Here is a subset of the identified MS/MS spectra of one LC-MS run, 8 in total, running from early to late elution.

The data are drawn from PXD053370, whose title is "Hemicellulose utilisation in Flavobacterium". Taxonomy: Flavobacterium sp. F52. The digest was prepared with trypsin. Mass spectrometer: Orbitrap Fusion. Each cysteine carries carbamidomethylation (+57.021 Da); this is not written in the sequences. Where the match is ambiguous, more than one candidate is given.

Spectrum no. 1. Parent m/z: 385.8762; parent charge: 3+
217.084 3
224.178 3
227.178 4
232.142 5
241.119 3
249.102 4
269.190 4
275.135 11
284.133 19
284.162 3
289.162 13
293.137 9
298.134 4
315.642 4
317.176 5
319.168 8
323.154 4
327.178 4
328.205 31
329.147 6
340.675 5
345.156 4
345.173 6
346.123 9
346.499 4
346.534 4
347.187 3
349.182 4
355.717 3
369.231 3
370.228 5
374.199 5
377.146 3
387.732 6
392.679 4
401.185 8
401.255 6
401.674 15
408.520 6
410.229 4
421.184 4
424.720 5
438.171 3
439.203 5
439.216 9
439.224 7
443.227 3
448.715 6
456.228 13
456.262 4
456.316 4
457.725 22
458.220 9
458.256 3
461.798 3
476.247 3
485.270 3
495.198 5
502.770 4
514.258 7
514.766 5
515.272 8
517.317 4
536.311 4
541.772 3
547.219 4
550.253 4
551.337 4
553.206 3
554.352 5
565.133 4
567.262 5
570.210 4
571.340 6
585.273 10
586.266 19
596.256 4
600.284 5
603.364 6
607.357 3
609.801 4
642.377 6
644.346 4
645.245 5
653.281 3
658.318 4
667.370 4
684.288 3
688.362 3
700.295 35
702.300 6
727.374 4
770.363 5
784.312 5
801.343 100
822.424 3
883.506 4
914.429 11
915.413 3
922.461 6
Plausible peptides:
#1 KIITDEHSGR 0.99
Matched intensity: 42%
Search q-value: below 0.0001
Ions assigned:
801.34 y7
700.30 y6
457.73 y8++
284.13 y5-H2O++
456.23 y4
914.43 y8
585.27 y5
346.12 int. TDE
293.14 y5++
319.17 y3
401.19 y7++
514.26 y9++
571.34 b5
448.72 y8-H2O++
784.31 y7-NH3
439.20 y4-NH3
232.14 y2
567.26 y5-H2O
410.23 b7-H2O++
456.32 b4
224.18 b2-H2O

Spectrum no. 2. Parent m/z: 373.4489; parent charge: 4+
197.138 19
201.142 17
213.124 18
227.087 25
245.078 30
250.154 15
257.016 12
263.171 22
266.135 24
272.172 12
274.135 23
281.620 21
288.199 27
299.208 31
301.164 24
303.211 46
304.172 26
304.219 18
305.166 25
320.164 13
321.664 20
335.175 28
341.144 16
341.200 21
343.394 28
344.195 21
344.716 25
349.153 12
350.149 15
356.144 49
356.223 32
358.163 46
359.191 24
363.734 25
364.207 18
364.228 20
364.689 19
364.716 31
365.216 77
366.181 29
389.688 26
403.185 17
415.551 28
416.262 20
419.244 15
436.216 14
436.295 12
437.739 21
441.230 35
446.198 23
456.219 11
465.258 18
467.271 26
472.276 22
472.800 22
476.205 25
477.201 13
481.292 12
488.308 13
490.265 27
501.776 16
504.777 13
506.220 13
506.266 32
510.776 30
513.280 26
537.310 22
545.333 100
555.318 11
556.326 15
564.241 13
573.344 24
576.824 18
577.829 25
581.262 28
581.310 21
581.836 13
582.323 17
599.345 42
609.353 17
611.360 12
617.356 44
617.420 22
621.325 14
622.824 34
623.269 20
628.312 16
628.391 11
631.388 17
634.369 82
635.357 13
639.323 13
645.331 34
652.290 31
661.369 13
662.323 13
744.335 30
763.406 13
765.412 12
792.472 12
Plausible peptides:
#1 IDELEKEPAYKR 0.90
Matched intensity: 14%
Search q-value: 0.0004
Ions assigned:
634.37 y5
303.21 y2
358.16 b3
622.82 y10-H2O++
510.78 y8++
537.31 y4
437.74 y7-NH3++
364.69 b6++
501.78 y8-H2O++
763.41 y6

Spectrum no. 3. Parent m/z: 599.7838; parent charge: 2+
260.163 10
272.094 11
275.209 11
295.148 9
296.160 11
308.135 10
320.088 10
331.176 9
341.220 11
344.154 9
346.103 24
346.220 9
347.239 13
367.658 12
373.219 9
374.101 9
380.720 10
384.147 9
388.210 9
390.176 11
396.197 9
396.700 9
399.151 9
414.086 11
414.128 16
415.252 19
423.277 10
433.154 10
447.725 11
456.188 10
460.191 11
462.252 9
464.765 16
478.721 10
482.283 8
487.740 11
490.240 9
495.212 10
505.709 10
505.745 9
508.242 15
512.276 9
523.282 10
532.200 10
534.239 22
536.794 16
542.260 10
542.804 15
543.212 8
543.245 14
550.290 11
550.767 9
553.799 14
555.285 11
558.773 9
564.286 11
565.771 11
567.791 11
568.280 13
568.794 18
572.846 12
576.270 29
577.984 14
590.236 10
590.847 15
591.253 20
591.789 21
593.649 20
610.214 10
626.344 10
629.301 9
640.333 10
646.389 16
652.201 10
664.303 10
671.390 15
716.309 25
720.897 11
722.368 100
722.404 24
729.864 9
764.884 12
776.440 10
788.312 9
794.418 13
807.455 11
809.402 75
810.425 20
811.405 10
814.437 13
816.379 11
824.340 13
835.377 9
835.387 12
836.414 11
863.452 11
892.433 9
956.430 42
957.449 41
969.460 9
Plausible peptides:
#1 LEM[Oxidation]SPYDLSK 0.99
Matched intensity: 22%
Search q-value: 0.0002
Ions assigned:
722.37 y6
809.40 y7
956.43 y8
534.24 y9-H2O++
543.25 y9++
390.18 b3
478.72 y8++
396.20 y7-H2O++
396.70 y7-NH3++
892.43 y8-CH4SO
462.25 y4

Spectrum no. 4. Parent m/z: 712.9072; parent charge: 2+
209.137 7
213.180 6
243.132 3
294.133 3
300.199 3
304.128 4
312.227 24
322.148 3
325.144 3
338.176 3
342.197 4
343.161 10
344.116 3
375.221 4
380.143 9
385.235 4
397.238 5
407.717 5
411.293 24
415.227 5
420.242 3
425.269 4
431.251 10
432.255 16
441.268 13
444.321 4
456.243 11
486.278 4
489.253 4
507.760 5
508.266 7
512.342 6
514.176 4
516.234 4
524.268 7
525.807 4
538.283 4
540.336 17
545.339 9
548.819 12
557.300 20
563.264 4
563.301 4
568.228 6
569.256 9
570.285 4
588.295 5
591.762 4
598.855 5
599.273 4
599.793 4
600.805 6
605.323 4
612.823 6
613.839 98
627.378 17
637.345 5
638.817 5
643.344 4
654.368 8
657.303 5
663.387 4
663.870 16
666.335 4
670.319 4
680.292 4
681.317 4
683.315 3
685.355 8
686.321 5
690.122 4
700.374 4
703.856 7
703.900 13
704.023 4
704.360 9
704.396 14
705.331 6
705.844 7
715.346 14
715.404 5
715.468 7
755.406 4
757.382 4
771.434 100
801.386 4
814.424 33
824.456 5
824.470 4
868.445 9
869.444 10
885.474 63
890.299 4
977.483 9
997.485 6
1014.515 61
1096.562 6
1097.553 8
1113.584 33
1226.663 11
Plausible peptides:
#1 VVIVENPELREK 0.99
Matched intensity: 59%
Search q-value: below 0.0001
Ions assigned:
771.43 y6
613.84 y10++
885.47 y7
1014.52 y8
1113.58 y9
312.23 b3
411.29 b4
557.30 y9++
540.34 b5
432.26 y3
704.40 precursor-NH3++
441.27 int. VIVE
703.90 precursor-H2O++
456.24 int. IVEN
1226.66 y10
343.16 int. VEN
869.44 y7-NH3 iso1
868.45 y7-NH3
545.34 y4
654.37 y11-H2O++
1096.56 y9-NH3
997.49 y8-NH3
512.34 a5
415.23 y3-NH3
637.35 b6-NH3
507.76 y8++
605.32 y10-NH3++
243.13 int. EL

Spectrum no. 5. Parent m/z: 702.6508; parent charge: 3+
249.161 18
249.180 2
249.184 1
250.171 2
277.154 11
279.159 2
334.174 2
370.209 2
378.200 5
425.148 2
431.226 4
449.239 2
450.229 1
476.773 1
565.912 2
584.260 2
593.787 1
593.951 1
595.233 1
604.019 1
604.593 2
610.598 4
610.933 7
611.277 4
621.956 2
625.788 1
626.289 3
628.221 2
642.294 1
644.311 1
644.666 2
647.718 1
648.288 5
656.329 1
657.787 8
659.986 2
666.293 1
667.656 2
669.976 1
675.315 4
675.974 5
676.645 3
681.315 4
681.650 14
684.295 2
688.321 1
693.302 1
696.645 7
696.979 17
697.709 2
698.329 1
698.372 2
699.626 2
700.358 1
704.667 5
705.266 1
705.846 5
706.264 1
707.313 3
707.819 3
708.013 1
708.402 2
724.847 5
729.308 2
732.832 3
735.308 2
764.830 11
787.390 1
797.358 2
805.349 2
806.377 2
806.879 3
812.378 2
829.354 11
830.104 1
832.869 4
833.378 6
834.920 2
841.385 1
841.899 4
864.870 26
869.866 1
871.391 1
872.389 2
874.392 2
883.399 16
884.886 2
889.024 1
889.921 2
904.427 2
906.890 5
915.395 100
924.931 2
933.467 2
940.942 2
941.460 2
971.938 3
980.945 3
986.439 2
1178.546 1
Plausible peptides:
#1 YITAEDVGM[Oxidation]ETKDM[Oxidation]DTVR 0.90
Matched intensity: 64%
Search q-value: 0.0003
Ions assigned:
915.40 y16++
864.87 y15++
249.16 a2
696.98 precursor-NH3+++
883.40 y16-CH4SO++
764.83 y13++
277.15 b2
829.35 y14++
657.79 y11++
696.65 precursor-H2O+++
610.93 y16+++ iso1
833.38 y15-CH4SO++ iso1
906.89 y16-NH3++
378.20 b3
610.60 y16+++
681.32 precursor-CH4SO+++
675.32 y12-CH4SO++
431.23 b4-H2O
832.87 y15-CH4SO++
971.94 y17++
707.82 y12++ iso1
707.31 y12++
732.83 y13-CH4SO++
449.24 b4
797.36 y14-CH4SO++
625.79 y11-CH4SO++
688.32 y6-CH4SO
693.30 b6

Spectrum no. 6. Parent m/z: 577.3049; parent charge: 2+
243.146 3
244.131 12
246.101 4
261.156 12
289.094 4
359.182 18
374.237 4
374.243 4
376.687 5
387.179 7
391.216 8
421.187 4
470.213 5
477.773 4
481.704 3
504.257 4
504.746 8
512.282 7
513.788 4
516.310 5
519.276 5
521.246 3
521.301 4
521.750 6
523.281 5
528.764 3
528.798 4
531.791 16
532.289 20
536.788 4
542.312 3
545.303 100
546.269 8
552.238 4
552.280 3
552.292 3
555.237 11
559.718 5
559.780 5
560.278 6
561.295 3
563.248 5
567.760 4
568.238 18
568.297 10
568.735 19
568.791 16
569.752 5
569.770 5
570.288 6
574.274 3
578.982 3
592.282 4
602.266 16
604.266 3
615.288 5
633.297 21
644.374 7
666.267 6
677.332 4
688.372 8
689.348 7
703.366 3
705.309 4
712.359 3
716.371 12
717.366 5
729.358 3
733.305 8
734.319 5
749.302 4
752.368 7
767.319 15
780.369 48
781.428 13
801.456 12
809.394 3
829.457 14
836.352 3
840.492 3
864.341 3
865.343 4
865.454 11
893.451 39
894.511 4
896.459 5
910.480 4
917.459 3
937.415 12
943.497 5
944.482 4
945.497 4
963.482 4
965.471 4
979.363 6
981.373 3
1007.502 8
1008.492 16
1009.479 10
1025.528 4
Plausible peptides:
#1 M[Oxidation]RELSFLNK 0.95
Matched intensity: 40%
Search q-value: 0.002
Ions assigned:
545.30 precursor-CH4SO++
780.37 b6
893.45 b7
633.30 b5
568.79 precursor-NH3++
829.46 b7-CH4SO
261.16 y2
716.37 b6-CH4SO
244.13 y2-NH3
865.45 a7
568.30 precursor-H2O++
1007.50 b8
546.27 b4
943.50 b8-CH4SO
615.29 b5-H2O
374.24 y3
521.30 y4
504.26 b8++
243.15 y2-H2O

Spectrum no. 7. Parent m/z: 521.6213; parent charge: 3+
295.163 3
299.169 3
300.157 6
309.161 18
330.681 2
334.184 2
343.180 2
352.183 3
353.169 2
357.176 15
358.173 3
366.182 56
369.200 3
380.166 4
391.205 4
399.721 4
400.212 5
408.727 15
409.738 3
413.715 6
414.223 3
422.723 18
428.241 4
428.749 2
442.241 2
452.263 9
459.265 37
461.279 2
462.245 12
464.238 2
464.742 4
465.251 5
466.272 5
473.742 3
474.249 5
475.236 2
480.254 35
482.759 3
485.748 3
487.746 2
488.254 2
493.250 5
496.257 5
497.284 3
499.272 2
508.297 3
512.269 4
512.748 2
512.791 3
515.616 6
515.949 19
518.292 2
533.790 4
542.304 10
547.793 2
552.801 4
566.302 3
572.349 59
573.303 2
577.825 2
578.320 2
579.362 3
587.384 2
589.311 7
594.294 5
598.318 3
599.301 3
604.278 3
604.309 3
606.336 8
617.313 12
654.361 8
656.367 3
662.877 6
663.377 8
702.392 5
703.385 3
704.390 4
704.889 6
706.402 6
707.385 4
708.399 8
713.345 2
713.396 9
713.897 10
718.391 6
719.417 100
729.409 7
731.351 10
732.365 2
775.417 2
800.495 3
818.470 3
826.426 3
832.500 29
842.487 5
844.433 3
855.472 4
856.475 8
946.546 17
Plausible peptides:
#1 HTIGAHNIFLGQVR 0.99
Matched intensity: 73%
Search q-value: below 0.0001
Ions assigned:
719.42 y6
572.35 y5
366.18 b7++
459.27 y4
480.25 b5
832.50 y7
515.95 precursor-NH3+++
422.72 b8++
309.16 b6++
946.55 y8
357.18 b7-H2O++
617.31 b6
462.25 b5-H2O
542.30 y9++
713.90 y13++ iso1
731.35 b7
713.40 y13++
452.26 a5
606.34 y11++
654.36 y12-NH3++
663.38 y12++ iso1
515.62 precursor-H2O+++
662.88 y12++
300.16 b6-H2O++
704.89 y13-NH3++
413.72 b8-H2O++
702.39 y6-NH3
496.26 b9++
533.79 y9-NH3++
380.17 int. GAHN
391.21 b4-H2O
704.39 y13-H2O++
552.80 b10++
844.43 b8
826.43 b8-H2O
599.30 b6-H2O
299.17 int. LGQ
334.18 b3-H2O
577.83 y10++
442.24 y4-NH3
487.75 b9-NH3++
713.35 b7-H2O
Another precursor seems to contribute: SVFEIYKR [z=2] - y3 466.27, y4 579.36, y5 708.40, y6 855.47

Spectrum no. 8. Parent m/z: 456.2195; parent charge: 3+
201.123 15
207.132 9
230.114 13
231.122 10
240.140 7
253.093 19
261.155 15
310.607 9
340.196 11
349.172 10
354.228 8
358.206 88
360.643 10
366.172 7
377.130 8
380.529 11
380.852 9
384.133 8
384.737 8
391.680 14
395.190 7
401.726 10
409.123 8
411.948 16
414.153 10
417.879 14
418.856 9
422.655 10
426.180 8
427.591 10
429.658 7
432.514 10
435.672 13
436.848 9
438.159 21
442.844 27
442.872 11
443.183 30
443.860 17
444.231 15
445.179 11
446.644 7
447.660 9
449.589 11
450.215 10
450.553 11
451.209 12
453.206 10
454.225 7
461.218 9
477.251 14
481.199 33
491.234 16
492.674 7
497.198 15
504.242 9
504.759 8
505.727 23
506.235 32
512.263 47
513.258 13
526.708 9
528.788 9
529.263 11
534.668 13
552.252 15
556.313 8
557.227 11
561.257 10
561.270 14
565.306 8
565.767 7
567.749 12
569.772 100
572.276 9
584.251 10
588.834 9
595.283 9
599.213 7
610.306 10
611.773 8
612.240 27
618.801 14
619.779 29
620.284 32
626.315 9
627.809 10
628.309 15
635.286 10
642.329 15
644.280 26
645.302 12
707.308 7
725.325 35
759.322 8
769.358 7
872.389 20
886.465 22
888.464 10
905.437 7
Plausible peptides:
#1 DIDHMIFHPGGK 0.90
Matched intensity: 35%
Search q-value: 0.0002
Ions assigned:
569.77 y10++
358.21 y4
512.26 y9++
725.33 b6
481.20 b4
612.24 b5
886.47 y8
872.39 b7
261.16 y3
201.12 a2
642.33 y6
417.88 y11+++
340.20 y4-H2O
450.55 precursor-H2O+++ iso1
450.22 precursor-H2O+++
453.21 a4
561.26 y10-NH3++
626.32 y11++
384.13 int. DHM
366.17 int. IDH
707.31 b6-H2O